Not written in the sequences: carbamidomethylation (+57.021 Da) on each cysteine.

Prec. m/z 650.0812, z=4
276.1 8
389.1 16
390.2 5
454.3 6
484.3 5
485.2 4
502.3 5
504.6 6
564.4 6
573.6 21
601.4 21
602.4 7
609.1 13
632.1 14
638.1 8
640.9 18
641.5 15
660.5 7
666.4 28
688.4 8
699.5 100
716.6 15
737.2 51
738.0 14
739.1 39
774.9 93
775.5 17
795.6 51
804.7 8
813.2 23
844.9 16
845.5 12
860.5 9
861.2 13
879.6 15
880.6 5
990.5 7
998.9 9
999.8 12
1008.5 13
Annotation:
m/z 276.1: b_2
m/z 389.1: b_3
m/z 390.2: b_3 13C
m/z 454.3: y_4
m/z 484.3: b_4-H2O
m/z 502.3: b_4
m/z 573.6: y_9^2 or b_15^3
m/z 601.4: y_5 or b_5
m/z 609.1: y_15^3
m/z 638.1: y_10^2
m/z 666.4: y_17^3 or b_17^3
m/z 688.4: y_11^2
m/z 699.5: y_18^3
m/z 716.6: y_6
m/z 737.2: y_19^3
m/z 739.1: y_12^2
m/z 774.9: y_20^3
m/z 795.6: y_13^2 or b_14^2
m/z 813.2: y_21^3
m/z 844.9: y_14^2
m/z 879.6: y_7
m/z 880.6: y_7 13C
m/z 998.9: b_17^2 or y_17^2
m/z 1008.5: y_8 or b_9
Proposed sequence: CDLIVGDK(+8)VITTEHEYDFGIVR(+10), probability 99%
Mods: a heavy SILAC label on K8 and a heavy SILAC label on R22 | Elemental formula: C102[13C]12H179N23[15N]6O37S | Calculated monoisotopic mass: 2596.2962 Da | Precursor error: -0.2 ppm | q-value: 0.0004 | From protein: 8-oxo-dGTP diphosphatase (NWMN_2387, A0A0H3KAH9) | Position in protein: 60-81 | Species: Staphylococcus aureus | Residues whose order the peaks leave open: V5-D7, V9-I10, E13-E15, D17-F18, G19-R22

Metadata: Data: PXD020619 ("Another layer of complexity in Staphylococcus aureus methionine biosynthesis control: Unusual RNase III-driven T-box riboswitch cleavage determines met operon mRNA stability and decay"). The sample under study is from Staphylococcus aureus subsp. aureus str. Newman. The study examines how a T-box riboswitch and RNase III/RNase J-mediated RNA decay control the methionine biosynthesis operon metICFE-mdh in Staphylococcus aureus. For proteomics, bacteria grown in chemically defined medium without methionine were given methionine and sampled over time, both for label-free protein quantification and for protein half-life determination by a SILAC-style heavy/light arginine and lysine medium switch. Proteins were cut into peptides with trypsin. Fragment tolerance: 0.5 m/z.